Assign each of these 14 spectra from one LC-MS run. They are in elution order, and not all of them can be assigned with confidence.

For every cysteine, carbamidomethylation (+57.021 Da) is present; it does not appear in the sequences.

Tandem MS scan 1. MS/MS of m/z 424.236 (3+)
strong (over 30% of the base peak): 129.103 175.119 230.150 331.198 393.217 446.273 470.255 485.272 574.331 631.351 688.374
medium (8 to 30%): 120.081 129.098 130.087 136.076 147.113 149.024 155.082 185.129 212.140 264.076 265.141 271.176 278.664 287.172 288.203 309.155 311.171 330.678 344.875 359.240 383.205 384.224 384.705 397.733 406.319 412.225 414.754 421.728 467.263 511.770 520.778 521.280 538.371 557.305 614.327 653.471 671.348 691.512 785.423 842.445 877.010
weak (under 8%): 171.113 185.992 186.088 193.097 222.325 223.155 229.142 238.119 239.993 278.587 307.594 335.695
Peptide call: TKTPGPGGQSALR as its M+1 isotope
ID confidence: 99%
Modifications: none
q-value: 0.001
Precursor neutral mass: 1269.686 Da (M+1 peak)
Peak identities: {"y1 +R": 175.119, "y2 +L": 288.203, "y3 +A": 359.240, "y4 +S": 446.273, "y5 +Q": 574.331, "y6 +G": 631.351, "y7 +G": 688.374, "y8 +P": 785.423, "y8 2+": 393.217, "y9 +G": 842.445, "y9 2+": 421.728, "y10 2+ +P": 470.255, "y11 2+ +T": 520.778, "b2 +TK": 230.150, "b3 +T": 331.198, "b5 +PG": 485.272, "y2-NH3": 271.176, "y5-NH3": 557.305, "y5-H2O 2+": 278.664, "y6-NH3": 614.327, "y7-NH3": 671.348, "y8-NH3 2+": 384.705, "y11-H2O 2+": 511.770, "b2-H2O": 212.140, "b5-H2O": 467.263, "b7-H2O 2+": 311.171, "internal PG": 155.082, "internal AL": 185.129, "internal GQ": 186.088, "internal PGPG": 309.155, "internal KTPG": 384.224, "y11 2+ M+1": 521.280}

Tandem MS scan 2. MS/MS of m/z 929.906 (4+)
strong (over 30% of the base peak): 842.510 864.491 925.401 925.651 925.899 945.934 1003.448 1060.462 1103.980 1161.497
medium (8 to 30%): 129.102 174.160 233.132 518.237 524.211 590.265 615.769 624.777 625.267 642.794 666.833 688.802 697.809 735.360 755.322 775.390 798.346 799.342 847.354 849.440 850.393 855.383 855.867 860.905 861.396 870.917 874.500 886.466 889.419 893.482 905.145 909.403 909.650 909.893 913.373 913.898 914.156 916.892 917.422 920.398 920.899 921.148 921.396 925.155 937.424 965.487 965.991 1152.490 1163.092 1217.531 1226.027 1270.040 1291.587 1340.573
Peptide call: M[Oxidation]ISHLHDGQGSSQNSNN[Deamidated]GGGGSQDYFERPTSGTFK as its M+2 isotope
ID confidence: 85%
Other candidates: something else - 15%
Modifications: oxidation on M1 and deamidation on N17
Precursor neutral mass: 3715.595 Da (M+2 peak)
Peak identities: {"y8": 893.482, "y11 2+ +YFE": 666.833, "y17 2+": 917.422, "y18 2+ +G": 945.934, "y19 2+ +N[Deamidated]": 1003.448, "y20 2+ +N": 1060.462, "y21 2+ +S": 1103.980, "y26 2+": 1340.573, "b6": 735.360, "b7 +D": 850.393, "b9 2+ +GQ": 518.237, "b11 2+ +GS": 590.265, "b13 2+ +SQ": 697.809, "b15 2+ +NS": 798.346, "y1-H2O": 129.102, "y18-NH3 2+": 937.424, "y22-NH3 2+": 1152.490, "b12-H2O 2+": 624.777, "b12-NH3 2+": 625.267, "b13-H2O 2+": 688.802, "a2": 233.132, "precursor-NH3 4+": 925.155, "precursor-NH3 4+ M+1": 925.401, "precursor-NH3 4+ M+2": 925.651, "precursor-NH3 4+ M+3": 925.899}

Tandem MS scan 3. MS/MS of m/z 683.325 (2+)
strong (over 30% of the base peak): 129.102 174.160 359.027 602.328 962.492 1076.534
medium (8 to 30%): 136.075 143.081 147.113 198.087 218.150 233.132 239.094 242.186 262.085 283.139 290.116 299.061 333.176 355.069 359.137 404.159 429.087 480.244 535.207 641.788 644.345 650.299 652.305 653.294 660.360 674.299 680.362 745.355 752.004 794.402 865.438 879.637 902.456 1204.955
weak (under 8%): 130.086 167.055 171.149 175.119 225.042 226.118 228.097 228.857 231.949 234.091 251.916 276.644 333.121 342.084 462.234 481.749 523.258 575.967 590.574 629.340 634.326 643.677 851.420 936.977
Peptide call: AAM[Oxidation]NPANTVFDAK
ID confidence: 99%
Modifications: oxidation on M3
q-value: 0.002
Precursor neutral mass: 1364.635 Da
Peak identities: {"y1 +K": 147.113, "y2 +A": 218.150, "y3 +D": 333.176, "y4 +F": 480.244, "y6 +TV": 680.362, "y7 +N": 794.402, "y8 +A": 865.438, "y9 +P": 962.492, "y9 2+": 481.749, "y10 +N": 1076.534, "b2 +AA": 143.081, "b3 +M[Oxidation]": 290.116, "b4 +N": 404.159, "y1-H2O": 129.102, "y1-NH3": 130.086, "y4-H2O": 462.234, "b3-CH4SO": 226.118, "internal NPA": 283.139, "internal AM[Oxidation]N": 333.121, "internal M[Oxidation]NP": 359.137}

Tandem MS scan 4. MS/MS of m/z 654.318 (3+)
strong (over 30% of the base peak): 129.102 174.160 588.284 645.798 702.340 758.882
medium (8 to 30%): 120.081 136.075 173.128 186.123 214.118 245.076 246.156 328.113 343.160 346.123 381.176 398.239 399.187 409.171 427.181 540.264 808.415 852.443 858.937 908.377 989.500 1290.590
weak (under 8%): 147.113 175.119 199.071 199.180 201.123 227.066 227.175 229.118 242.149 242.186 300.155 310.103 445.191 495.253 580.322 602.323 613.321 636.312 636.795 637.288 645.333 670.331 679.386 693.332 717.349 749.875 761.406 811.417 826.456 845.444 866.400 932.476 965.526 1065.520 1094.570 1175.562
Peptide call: EDTVLLN[Deamidated]GEGSKDNLEAR
ID confidence: 99%
Modifications: deamidation on N7
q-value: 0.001
Precursor neutral mass: 1959.932 Da
Peak identities: {"y1 +R": 175.119, "y2 +A": 246.156, "y5 +NLE": 602.323, "y6 +D": 717.349, "y7 +K": 845.444, "y8 +S": 932.476, "y9 +G": 989.500, "y9 2+": 495.253, "y11 +GE": 1175.562, "y11 2+": 588.284, "y12 +N[Deamidated]": 1290.590, "y12 2+": 645.798, "y13 2+ +L": 702.340, "y14 2+ +L": 758.882, "y15 2+ +V": 808.415, "y16 2+ +T": 858.937, "b2 +ED": 245.076, "b3 +T": 346.123, "b4 +V": 445.191, "y12-H2O 2+": 636.795, "y12-NH3 2+": 637.288, "y13-H2O 2+": 693.332, "y14-H2O 2+": 749.875, "b2-H2O": 227.066, "b3-H2O": 328.113, "b4-H2O": 427.181, "b5-H2O": 540.264, "internal TV-CO": 173.128, "internal LL-CO": 199.180, "internal TV": 201.123, "internal LL": 227.175, "internal LN[Deamidated]": 229.118, "internal DNL": 343.160}

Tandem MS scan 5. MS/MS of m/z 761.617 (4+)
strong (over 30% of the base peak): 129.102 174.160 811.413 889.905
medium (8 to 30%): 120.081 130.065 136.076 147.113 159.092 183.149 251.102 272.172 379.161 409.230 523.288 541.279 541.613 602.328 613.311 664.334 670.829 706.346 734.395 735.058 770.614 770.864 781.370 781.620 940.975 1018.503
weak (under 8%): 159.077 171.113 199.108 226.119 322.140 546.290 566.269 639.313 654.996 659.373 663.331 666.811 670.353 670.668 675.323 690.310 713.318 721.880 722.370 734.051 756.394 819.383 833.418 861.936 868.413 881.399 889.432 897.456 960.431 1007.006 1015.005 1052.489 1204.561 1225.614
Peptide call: TGTTIGDKDYPIPPNHEMIFTTDDAYK as its M+3 isotope
ID confidence: 90%
Modifications: none
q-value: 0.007
Precursor neutral mass: 3042.439 Da (M+3 peak)
Peak identities: {"y1 +K": 147.113, "y8": 960.431, "y10 +MI": 1204.561, "y15 2+": 889.905, "b2 +TG": 159.077, "b9": 889.432, "b10 +Y": 1052.489, "y1-H2O": 129.102, "y15-NH3 2+": 881.399, "b8-H2O": 756.394, "b11-H2O 2+": 566.269, "immonium F": 120.081, "immonium Y": 136.076}

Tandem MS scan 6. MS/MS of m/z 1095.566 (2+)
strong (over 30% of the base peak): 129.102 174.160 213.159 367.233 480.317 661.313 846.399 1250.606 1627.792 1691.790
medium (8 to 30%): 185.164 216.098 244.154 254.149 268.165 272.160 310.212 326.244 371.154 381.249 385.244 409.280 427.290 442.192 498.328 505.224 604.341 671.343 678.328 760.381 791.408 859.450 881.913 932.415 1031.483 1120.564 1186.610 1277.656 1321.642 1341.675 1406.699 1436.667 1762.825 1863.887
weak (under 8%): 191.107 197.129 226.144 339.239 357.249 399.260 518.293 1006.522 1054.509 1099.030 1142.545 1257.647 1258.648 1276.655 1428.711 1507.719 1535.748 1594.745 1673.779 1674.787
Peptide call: VIITAPSADAPM[Oxidation]FVVGVNEDK as its M+1 isotope
ID confidence: 99%
Modifications: oxidation on M12
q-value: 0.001
Precursor neutral mass: 2189.117 Da (M+1 peak)
Peak identities: {"y4": 505.224, "y6 +GV": 661.313, "y7 +V": 760.381, "y8 +V": 859.450, "y9 +F": 1006.522, "y11 +PM[Oxidation]": 1250.606, "y12 +A": 1321.642, "y13 +D": 1436.667, "y14 +A": 1507.719, "y15 +S": 1594.745, "y16 +P": 1691.790, "y16 2+": 846.399, "y17 +A": 1762.825, "y17 2+": 881.913, "y18 +T": 1863.887, "b2 +VI": 213.159, "b3 +I": 326.244, "b4 +T": 427.290, "b5 +A": 498.328, "y1-H2O": 129.102, "y11-CH4SO": 1186.610, "y12-CH4SO": 1257.647, "y16-CH4SO": 1627.792, "y16-H2O": 1673.779, "b4-H2O": 409.280, "b5-H2O": 480.317, "a2": 185.164, "internal PSAD": 371.154, "internal IITA": 399.260, "internal PSADA": 442.192, "y12-CH4SO M+1": 1258.648, "y16-H2O M+1": 1674.787}

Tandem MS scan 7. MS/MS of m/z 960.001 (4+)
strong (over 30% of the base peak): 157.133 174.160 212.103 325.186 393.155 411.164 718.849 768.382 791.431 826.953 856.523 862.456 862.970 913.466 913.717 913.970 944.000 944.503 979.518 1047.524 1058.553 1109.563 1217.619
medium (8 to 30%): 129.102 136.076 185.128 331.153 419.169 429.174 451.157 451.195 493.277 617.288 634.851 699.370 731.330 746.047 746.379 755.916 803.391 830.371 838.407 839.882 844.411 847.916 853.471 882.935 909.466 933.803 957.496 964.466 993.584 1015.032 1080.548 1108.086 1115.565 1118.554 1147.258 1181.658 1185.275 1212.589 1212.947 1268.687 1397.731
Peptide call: AIPNLSVWRPADGNEVSAAYAAAIESTSHPSVIALTR as its M+2 isotope
ID confidence: 98%
Modifications: none
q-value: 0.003
Precursor neutral mass: 3835.975 Da (M+2 peak)
Peak identities: {"y8": 856.523, "y9 +H": 993.584, "y11 +TS": 1181.658, "y12 +S": 1268.687, "y12 2+": 634.851, "y13 +E": 1397.731, "y13 2+": 699.370, "y14 2+ +I": 755.916, "y15 2+ +A": 791.431, "y16 2+ +A": 826.953, "y17 2+ +A": 862.456, "y18 2+ +Y": 944.000, "y19 2+ +A": 979.518, "y20 2+ +A": 1015.032, "y21 2+ +S": 1058.553, "y22 2+ +V": 1108.086, "y30 3+": 1047.524, "y31 3+ +V": 1080.548, "y32 3+ +S": 1109.563, "y33 3+ +L": 1147.258, "y34 3+ +N": 1185.275, "y35 3+ +P": 1217.619, "y35 4+": 913.466, "b2 +AI": 185.128, "b14 2+": 746.379, "y17-H2O 2+": 853.471, "b22-H2O 2+": 1118.554, "a2": 157.133, "internal PN": 212.103, "internal IPN": 325.186, "immonium Y": 136.076, "y35 4+ M+1": 913.717, "y35 4+ M+2": 913.970, "y18 2+ M+1": 944.503}

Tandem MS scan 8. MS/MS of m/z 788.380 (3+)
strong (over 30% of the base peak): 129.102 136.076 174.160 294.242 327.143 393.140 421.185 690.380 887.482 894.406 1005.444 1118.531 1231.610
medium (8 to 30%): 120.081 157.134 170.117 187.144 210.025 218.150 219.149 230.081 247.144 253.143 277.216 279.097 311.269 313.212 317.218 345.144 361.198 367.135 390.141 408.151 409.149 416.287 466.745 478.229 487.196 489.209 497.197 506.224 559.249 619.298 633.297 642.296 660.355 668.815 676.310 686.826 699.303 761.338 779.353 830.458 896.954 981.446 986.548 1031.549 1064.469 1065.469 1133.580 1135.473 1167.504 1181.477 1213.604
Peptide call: YDNLPENAFYM[Oxidation]VGGIEDVVAK as its M+3 isotope
ID confidence: 99%
Modifications: oxidation on M11
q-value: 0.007
Precursor neutral mass: 2362.118 Da (M+3 peak)
Peak identities: {"y2 +AK": 218.150, "y3 +V": 317.218, "y4 +V": 416.287, "y6 +ED": 660.355, "y8 +GI": 830.458, "y9 +G": 887.482, "y10 +V": 986.548, "y11 +M[Oxidation]": 1133.580, "b2 +YD": 279.097, "b3 +N": 393.140, "b4 +L": 506.224, "b9": 1064.469, "y1-H2O": 129.102, "a4": 478.229, "internal PENAF": 559.249, "immonium F": 120.081, "immonium Y": 136.076, "b9 M+1": 1065.469}

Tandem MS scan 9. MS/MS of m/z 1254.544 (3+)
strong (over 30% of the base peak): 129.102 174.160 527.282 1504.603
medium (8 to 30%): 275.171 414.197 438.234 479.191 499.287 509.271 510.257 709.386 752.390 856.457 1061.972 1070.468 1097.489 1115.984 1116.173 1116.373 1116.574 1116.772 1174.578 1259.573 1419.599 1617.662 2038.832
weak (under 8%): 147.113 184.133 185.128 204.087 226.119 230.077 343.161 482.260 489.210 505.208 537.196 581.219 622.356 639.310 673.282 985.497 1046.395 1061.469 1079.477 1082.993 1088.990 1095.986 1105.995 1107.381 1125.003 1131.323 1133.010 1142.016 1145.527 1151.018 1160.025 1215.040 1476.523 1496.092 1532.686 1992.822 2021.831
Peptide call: AIDNIPQPPSFEDEEDEGEDLCNCEFSLAYGAK as its M+2 isotope
ID confidence: 99%
Modifications: only the fixed ones
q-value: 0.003
Precursor neutral mass: 3760.610 Da (M+2 peak)
Peak identities: {"y1 +K": 147.113, "y3 +GA": 275.171, "y4 +Y": 438.234, "y5 +A": 509.271, "y6 +L": 622.356, "y7 +S": 709.386, "y8 +F": 856.457, "y9 +E": 985.497, "y10 +C": 1145.527, "y11 +N": 1259.573, "y12 +C": 1419.599, "y13 +L": 1532.686, "y26 2+": 1504.603, "b2 +AI": 185.128, "b4 +DN": 414.197, "b5 +I": 527.282, "b7 +PQ": 752.390, "y1-H2O": 129.102, "y26-NH3 2+": 1496.092, "b5-NH3": 510.257, "a5": 499.287, "internal IDN": 343.161, "internal PPSFED": 673.282}

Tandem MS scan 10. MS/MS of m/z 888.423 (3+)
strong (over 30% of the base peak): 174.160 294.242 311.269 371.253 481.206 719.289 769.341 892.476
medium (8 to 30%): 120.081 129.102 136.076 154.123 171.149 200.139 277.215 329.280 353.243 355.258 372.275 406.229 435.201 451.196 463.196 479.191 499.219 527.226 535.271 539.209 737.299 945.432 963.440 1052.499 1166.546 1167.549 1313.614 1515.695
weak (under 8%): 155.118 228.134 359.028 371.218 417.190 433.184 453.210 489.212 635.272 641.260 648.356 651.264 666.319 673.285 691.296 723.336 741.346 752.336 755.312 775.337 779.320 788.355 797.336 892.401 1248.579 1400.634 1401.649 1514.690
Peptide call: QVSYEDGLALANSFNCPFLETSAK as its M+2 isotope
ID confidence: 98%
Modifications: only the fixed ones
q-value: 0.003
Precursor neutral mass: 2662.247 Da (M+2 peak)
Peak identities: {"y4": 406.229, "y5 +E": 535.271, "y6 +L": 648.356, "y8 +PF": 892.476, "y9 +C": 1052.499, "y10 +N": 1166.546, "y11 +F": 1313.614, "y13 +NS": 1514.690, "b2 +QV": 228.134, "b7": 779.320, "b8 +L": 892.401, "b9 +A": 963.440, "y1-H2O": 129.102, "b9-H2O": 945.432, "a2": 200.139, "immonium F": 120.081, "immonium Y": 136.076, "y10 M+1": 1167.549, "y13 M+1": 1515.695}

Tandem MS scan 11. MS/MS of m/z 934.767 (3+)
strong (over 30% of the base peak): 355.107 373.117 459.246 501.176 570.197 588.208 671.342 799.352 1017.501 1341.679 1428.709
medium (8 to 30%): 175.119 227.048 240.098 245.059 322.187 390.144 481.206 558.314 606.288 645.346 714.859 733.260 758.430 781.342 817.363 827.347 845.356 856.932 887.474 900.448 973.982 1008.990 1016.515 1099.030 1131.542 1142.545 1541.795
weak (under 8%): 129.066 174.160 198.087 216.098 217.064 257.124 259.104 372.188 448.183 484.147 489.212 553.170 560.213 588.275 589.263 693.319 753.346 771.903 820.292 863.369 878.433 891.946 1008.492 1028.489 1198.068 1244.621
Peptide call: CTQQSYSFSGNLSPLDEELSVHFR as its M+1 isotope
ID confidence: 99%
Modifications: only the fixed ones
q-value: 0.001
Precursor neutral mass: 2801.279 Da (M+1 peak)
Peak identities: {"y1 +R": 175.119, "y2 +F": 322.187, "y3 +H": 459.246, "y4 +V": 558.314, "y5 +S": 645.346, "y6 +L": 758.430, "y7 +E": 887.474, "y8 +E": 1016.515, "y9 +D": 1131.542, "y10 +L": 1244.621, "y11 +P": 1341.679, "y11 2+": 671.342, "y12 +S": 1428.709, "y12 2+": 714.859, "y13 +L": 1541.795, "y15 2+ +GN": 856.932, "y16 2+ +S": 900.448, "y17 2+ +F": 973.982, "y18 2+ +S": 1017.501, "y19 2+ +Y": 1099.030, "y20 2+ +S": 1142.545, "b3 +CTQ": 390.144, "y18-H2O 2+": 1008.492, "y18-NH3 2+": 1008.990, "y21-NH3 2+": 1198.068, "b3-NH3": 373.117, "b4-NH3": 501.176, "b5-NH3": 588.208, "internal QS-H2O": 198.087, "internal QS": 216.098, "internal QQ": 257.124, "internal SGN": 259.104, "internal SGNL": 372.188}

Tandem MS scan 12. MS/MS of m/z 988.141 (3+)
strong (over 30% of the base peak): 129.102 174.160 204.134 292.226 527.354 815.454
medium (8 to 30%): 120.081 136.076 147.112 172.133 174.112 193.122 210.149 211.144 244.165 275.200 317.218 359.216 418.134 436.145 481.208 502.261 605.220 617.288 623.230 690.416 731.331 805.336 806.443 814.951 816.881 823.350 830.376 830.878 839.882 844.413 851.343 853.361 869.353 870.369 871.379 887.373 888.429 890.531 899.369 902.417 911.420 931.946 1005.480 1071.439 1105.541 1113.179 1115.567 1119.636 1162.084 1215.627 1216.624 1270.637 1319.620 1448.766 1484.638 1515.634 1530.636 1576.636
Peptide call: EN[Deamidated]GHTPSEAFNETVEEATQSLYPLIGK
ID confidence: 60%
Other candidates: ENGHTPSEAFNETVEEATQSLYPLIGK as its M+1 isotope - 20%; something else - 20%
Either deamidation, or the instrument picked a heavier isotope.
Precursor neutral mass: 2961.401 Da
Peak identities (top candidate): {"y1 +K": 147.112, "y2 +G": 204.134, "y3 +I": 317.218, "y5 +PL": 527.354, "y6 +Y": 690.416, "y8 +SL": 890.531, "y10 +TQ": 1119.636, "y13 +EEA": 1448.766, "b10": 1071.439, "y1-H2O": 129.102, "immonium F": 120.081, "immonium Y": 136.076}

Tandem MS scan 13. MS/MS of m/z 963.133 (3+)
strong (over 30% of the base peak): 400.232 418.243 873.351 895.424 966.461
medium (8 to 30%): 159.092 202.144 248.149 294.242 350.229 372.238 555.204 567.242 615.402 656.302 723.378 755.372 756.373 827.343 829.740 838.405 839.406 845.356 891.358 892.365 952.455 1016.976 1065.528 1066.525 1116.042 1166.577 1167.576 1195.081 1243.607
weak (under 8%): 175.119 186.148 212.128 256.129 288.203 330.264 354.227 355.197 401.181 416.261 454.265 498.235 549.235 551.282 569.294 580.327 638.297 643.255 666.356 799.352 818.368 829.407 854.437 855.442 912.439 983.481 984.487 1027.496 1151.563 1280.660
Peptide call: unassigned
Precursor neutral mass: 2886.377 Da

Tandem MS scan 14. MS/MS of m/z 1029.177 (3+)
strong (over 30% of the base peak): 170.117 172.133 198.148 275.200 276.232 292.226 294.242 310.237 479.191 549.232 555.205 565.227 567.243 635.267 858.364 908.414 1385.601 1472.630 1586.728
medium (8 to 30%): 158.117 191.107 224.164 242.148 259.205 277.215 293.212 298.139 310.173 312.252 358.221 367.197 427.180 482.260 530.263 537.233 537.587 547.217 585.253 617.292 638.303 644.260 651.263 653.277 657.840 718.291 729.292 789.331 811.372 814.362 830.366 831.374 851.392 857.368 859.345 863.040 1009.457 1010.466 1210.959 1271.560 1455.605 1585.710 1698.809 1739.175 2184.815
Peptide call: ESVESADLILSIGALLSDFNTGSFSYGYK as its M+2 isotope
ID confidence: 90%
Modifications: none
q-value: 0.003
Precursor neutral mass: 3084.509 Da (M+2 peak)
Peak identities: {"y2 +YK": 310.173, "y3 +G": 367.197, "y4 +Y": 530.263, "y5 +S": 617.292, "y7 +SF": 851.392, "y8 +G": 908.414, "y9 +T": 1009.457, "y12 +DFN": 1385.601, "y13 +S": 1472.630, "y14 +L": 1585.710, "y15 +L": 1698.809, "b7": 718.291, "b8 +L": 831.374, "y13-NH3": 1455.605, "b3-H2O": 298.139, "b4-H2O": 427.180, "b6-H2O": 585.253, "internal IGA": 242.148, "y9 M+1": 1010.466}

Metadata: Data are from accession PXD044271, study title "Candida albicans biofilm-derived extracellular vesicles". Sample organism: Candida albicans. Sample details: strain: SC5314; material: biofilm-derived extracellular vesicles; medium: RPMI 1640 with HEPES; time: 48 h biofilm growth. Enzyme used for proteolysis: trypsin. The mass spectrometer was Q Exactive HF.